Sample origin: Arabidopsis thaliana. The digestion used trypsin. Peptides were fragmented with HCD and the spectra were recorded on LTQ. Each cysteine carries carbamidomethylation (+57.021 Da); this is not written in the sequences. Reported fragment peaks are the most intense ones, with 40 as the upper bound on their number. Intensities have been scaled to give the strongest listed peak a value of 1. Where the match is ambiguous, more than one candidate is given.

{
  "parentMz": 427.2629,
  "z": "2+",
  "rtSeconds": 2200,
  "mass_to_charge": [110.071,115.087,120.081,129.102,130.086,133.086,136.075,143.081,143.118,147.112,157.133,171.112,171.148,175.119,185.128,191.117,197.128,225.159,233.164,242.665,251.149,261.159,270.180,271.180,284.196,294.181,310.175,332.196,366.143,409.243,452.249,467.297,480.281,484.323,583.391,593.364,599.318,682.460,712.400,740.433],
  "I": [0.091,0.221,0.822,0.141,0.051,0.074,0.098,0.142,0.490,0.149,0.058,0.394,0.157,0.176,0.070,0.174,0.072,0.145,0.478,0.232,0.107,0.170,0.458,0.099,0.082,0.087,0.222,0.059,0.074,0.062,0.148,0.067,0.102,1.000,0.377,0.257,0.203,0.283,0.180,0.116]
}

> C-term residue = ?
K, lysine.

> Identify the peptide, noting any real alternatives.
* LFLAVYK, 95%

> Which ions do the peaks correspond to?
imm. F 120.081
y1-18 129.102
y1-17 130.086
imm. Y 136.075
y1 147.112
a2 233.164
b2 261.159
LAV internal 284.196
y2 310.175
FLA internal 332.196
y3 409.243
y4 480.281
y5 593.364
y6 740.433

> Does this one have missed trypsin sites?
No missed sites.

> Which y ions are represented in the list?
y1, y2, y3, y4, y5 and y6.

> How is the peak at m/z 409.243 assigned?
m/z: 409.243 | Ion: y3 | Description: the last 3 residues (VYK), charge 1+